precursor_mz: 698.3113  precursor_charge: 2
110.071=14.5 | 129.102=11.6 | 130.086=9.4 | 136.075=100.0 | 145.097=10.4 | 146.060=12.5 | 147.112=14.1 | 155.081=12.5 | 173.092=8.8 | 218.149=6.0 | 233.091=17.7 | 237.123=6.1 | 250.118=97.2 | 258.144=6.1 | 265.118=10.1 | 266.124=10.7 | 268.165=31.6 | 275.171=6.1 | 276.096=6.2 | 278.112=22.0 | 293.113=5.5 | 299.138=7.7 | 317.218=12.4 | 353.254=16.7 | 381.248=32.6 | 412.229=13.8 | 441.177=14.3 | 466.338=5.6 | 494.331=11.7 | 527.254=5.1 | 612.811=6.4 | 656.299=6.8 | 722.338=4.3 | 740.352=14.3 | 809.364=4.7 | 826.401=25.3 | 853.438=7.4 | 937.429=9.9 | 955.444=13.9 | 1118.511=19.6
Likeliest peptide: NYYEGLEDHQK
Probability correct: 0.99
Molecular formula: C61H86N16O22; Share of listed intensity explained: 64%; Bonds covered: 8 of 10; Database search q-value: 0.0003; Measured neutral mass: 1394.608 Da; Order not fixed by the main ion series: N1-Y2, G5-L6
Matched peaks:
immonium H	110.071
y1-H2O+	129.102
y1-NH3+	130.086
immonium Y	136.075
y1+	147.112
a2+	250.118
y2-NH3+	258.144
internal YE-CO	265.118
internal HQ	266.124
y2+	275.171
b2+	278.112
internal YE	293.113
y3+	412.229
b3+	441.177
y4+	527.254
y5+	656.299
y7+	826.401
y8-H2O+	937.429
y8+	955.444
y9+	1118.511

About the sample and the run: Proteins were proteolysed with trypsin. Acquired on Q Exactive. Processing: isotope clusters collapsed and converted to charge 1; other peaks left as measured.